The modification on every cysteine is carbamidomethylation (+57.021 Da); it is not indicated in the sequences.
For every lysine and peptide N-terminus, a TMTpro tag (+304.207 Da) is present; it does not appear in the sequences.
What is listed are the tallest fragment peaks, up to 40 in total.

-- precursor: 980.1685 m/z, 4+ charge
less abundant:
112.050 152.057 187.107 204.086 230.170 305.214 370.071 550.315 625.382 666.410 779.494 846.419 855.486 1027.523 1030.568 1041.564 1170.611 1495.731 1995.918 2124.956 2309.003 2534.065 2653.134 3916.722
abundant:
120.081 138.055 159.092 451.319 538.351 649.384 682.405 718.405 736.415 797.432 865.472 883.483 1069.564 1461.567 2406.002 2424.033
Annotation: 451.319 = y1 +K, 538.351 = y2 +S, 625.382 = y3 +S, 682.405 = y4 +G, 797.432 = y5 +D, 1027.523 = y7 +TE, 550.315 = b3 +STG, 649.384 = b4 +V, 736.415 = b5 +S, 883.483 = b6 +F, 1069.564 = b7 +W, 1170.611 = b8 +T, 1495.731 = y11-H3PO4, 1995.918 = y15-H3PO4, 2124.956 = y16-H3PO4, 718.405 = b5-H2O, 865.472 = b6-H2O, 855.486 = a6, 1041.564 = a7, 187.107 = int VS, 120.081 = Imm-F, 159.092 = Imm-W, 305.214 = tag ion
Candidate: STGVSFWTQDS(+79.97)DENEQERQS(+79.97)DTEDGSSK 95%
Modified residues: phosphorylation on S11 and phosphorylation on S20; Elemental formula: C142[13C]14H241N39[15N]4O70P2; Theoretical neutral mass: 3916.6447 Da; Explained intensity: 72%; Bond coverage: 12 of 27; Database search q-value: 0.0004; Organism: Rattus norvegicus; Precursor neutral mass: 3916.645 Da

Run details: Sample: Rattus norvegicus. Digestion protease: trypsin. Instrument | Q Exactive HF.